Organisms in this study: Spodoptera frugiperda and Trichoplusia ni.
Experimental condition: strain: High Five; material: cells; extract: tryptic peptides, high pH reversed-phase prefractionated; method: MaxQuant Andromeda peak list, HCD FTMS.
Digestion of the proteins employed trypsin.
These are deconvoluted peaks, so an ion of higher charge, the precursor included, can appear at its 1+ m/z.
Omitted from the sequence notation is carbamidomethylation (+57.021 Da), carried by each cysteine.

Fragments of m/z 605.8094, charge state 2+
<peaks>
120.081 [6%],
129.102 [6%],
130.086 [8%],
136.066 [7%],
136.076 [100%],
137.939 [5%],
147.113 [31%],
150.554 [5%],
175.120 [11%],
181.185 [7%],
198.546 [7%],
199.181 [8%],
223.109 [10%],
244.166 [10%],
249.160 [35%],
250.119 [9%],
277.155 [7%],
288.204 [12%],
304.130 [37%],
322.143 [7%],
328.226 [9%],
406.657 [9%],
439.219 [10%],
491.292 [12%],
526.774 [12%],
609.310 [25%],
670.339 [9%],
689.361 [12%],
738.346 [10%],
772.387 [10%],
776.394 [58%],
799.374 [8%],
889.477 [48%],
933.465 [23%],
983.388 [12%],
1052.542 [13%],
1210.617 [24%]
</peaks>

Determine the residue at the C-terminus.
The residue is lysine (K).

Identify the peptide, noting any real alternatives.
ASYLSHLYEK
Confidence in the match: 99%

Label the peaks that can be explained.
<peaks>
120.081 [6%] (none),
129.102 [6%] (y1-H2O),
130.086 [8%] (y1-NH3),
136.066 [7%] (none),
136.076 [100%] (immonium Y),
137.939 [5%] (none),
147.113 [31%] (y1),
150.554 [5%] (none),
175.120 [11%] (none),
181.185 [7%] (none),
198.546 [7%] (none),
199.181 [8%] (none),
223.109 [10%] (none),
244.166 [10%] (none),
249.160 [35%] (internal YL-CO),
250.119 [9%] (none),
277.155 [7%] (internal YL),
288.204 [12%] (none),
304.130 [37%] (b3-H2O),
322.143 [7%] (b3),
328.226 [9%] (none),
406.657 [9%] (none),
439.219 [10%] (y3),
491.292 [12%] (none),
526.774 [12%] (y8²⁺),
609.310 [25%] (none),
670.339 [9%] (none),
689.361 [12%] (y5),
738.346 [10%] (none),
772.387 [10%] (none),
776.394 [58%] (y6),
799.374 [8%] (none),
889.477 [48%] (y7),
933.465 [23%] (none),
983.388 [12%] (none),
1052.542 [13%] (y8),
1210.617 [24%] (prec)
</peaks>

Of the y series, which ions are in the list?
y1, y3, y5, y6, y7 and y8.

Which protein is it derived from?
Zinc finger protein 277 (LOC113497328, A0A7E5VWC7, Trichoplusia ni), residues 164 to 173.